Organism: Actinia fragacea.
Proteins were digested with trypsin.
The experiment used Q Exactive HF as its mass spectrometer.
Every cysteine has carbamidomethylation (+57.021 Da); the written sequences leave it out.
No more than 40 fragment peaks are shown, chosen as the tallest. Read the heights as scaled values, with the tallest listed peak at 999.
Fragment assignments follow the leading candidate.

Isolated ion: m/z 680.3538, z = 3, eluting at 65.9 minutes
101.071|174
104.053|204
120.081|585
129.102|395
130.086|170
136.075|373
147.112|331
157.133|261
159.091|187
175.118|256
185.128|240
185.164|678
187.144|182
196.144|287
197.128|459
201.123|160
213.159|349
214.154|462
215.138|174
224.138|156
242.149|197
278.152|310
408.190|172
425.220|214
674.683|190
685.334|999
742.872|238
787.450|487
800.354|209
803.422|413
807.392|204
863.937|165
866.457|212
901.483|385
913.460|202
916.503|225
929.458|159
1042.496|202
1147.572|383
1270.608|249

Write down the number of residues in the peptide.
17 amino acid residues.

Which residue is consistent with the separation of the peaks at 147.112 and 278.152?
Here the gap is 131.040, a match for methionine (M) with its residue mass of 131.040.

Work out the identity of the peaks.
147.112: y1
278.152: y2
425.220: y3
685.334: y5
800.354: y6
1042.496: y8
1270.608: y10
742.872: y12²⁺
807.392: y13²⁺
863.937: y14²⁺
242.149: b2
129.102: y1-H2O
130.086: y1-NH3
408.190: y3-NH3
224.138: b2-H2O
866.457: b8-H2O
101.071: a1
214.154: a2
674.683: prec-NH3³⁺
157.133: int. LA-CO
185.128: int. LA
187.144: int. TI-CO
197.128: int. TI-H2O
215.138: int. TI
104.053: imm(M)
120.081: imm(F)
136.075: imm(Y)

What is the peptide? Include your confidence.
1. QLALETIDLNKDPYFMK [confident]

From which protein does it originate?
Splicing factor 3A subunit 2 (LOC116297326, A0A6P8HYF8, Actinia tenebrosa), residues 32 to 48.

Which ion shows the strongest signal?
That peak, m/z 685.334, is y5: the last 5 residues (PYFMK), charge 1+.